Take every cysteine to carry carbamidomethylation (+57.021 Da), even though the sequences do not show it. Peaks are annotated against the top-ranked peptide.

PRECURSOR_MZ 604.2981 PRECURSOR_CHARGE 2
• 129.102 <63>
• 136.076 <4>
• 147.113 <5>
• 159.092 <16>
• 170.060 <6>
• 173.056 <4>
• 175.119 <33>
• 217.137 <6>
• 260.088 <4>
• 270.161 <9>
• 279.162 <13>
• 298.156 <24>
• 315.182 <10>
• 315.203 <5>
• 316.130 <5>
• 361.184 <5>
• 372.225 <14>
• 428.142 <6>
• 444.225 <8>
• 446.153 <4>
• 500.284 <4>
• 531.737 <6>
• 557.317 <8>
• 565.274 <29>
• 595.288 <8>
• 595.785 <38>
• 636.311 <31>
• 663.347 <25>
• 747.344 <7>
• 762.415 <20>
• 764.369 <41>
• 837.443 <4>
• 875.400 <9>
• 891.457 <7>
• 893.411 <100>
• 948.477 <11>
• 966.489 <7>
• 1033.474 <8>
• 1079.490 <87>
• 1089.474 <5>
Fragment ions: 159.092 = Imm-W, 175.119 = y1, 298.156 = b2-NH3, 315.182 = b2, 316.130 = WE internal, 361.184 = y3, 444.225 = b3, 531.737 = y9-NH3 2+, 565.274 = y5, 595.288 = parent-H2O 2+, 595.785 = parent-NH3 2+, 636.311 = y6, 747.344 = y7-NH3, 764.369 = y7, 875.400 = y8-H2O, 893.411 = y8, 1033.474 = b9, 1079.490 = y9
Proposed peptide: KWEQAGFADR, very strong
Monoisotopic mass: 1206.5782 Da
Precursor mass error: +2.9 ppm
Matched intensity: 66%
Bonds covered: 7 of 9
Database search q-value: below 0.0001
Order taken from the database: G6-F7, A8-D9

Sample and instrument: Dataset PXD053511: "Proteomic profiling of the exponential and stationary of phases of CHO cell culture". The sample originates from Cricetulus griseus. Sample details: strain: CHO-K1GS (non-antibody producing); material: cell pellet; medium: CD FortiCHO with 4 mM L-glutamine; treatment: cycloheximide before harvest; dose: 100 µg/ml for 5 min; time: 96 h (exponential phase). The digestion used trypsin. The instrument was Orbitrap Eclipse, and the fragmentation method was HCD.